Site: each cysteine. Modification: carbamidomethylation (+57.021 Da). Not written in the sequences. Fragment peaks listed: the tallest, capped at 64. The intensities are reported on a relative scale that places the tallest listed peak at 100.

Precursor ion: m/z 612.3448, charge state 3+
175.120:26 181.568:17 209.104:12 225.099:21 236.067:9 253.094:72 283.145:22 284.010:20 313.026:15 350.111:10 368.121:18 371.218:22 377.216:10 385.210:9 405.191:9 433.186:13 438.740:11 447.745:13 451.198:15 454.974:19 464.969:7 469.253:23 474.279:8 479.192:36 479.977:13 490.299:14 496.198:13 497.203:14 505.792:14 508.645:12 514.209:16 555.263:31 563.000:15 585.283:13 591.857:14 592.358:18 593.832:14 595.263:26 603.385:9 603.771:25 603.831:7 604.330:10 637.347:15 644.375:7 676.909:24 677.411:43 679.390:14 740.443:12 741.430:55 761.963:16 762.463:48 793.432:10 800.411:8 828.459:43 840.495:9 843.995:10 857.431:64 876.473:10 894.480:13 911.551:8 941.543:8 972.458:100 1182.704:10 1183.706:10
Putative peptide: RPSQPLNTLSPK(ac)LEGR, confident
Calculated mass: 1834.0061 Da
Precursor error: +3.5 ppm
Share of listed intensity explained: 20%
Cleavages seen: 8 of 15
From protein: Nucleus-vacuole junction protein 2 (NVJ2, Q06833)
Organism: Saccharomyces cerevisiae
Measured neutral mass: 1834.013 Da
Peak assignments: 741.430 y6, 828.459 y7, 175.120 y1, 469.253 b4, 371.218 y6(2+), 679.390 b6, 447.745 b8(2+), 894.480 b8, 438.740 b8-H2O(2+), 793.432 b7, 876.473 b8-H2O, 941.543 y8, 644.375 y5
Looks chimeric with: DHDGYYWIR [z=2] - 253.094 b2, 368.121 b3, 637.347 y4, 800.411 y5, 857.431 y6, 972.458 y7

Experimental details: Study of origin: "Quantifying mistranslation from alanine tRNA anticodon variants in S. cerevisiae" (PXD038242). The sample was prepared from Saccharomyces cerevisiae. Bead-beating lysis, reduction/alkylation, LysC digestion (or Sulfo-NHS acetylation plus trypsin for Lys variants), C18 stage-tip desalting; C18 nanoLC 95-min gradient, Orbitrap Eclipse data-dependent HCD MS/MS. Experimental condition: material: cells; medium: medium lacking leucine and uracil. enzyme=trypsin. Tandem mass spectra were obtained on Orbitrap Eclipse by means of HCD fragmentation.